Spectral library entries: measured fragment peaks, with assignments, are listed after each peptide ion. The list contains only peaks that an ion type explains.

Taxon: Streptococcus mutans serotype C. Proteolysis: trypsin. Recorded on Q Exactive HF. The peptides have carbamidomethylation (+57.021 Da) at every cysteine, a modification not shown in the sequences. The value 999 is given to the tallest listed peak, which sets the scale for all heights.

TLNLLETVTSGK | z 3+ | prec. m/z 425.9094
102.055 190 imm E
129.102 849 y1-18
130.086 220 y1-17
147.112 512 y1
173.128 303 internal TV-28
187.143 954 a2
201.124 164 internal TV
204.134 322 y2
215.138 251 b2
291.165 530 y3
329.183 497 b3
392.213 999 y4
442.266 219 b4
491.280 220 y5
592.330 190 y6
Confidence in the match: near certain, 99%

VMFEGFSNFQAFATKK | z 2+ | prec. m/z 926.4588
129.102 301 y1-18
203.120 999 a2
231.116 940 b2
249.122 239 internal FE-28
275.207 184 y2
277.118 250 internal FE
334.138 203 internal FEG
378.184 227 b3
447.292 181 y4
594.363 582 y5
665.396 251 y6
793.453 242 y7
1054.561 154 y9
1141.588 771 y10
1288.650 278 y11
1345.671 934 y12
1474.736 242 y13
Confidence in the match: near certain, 99%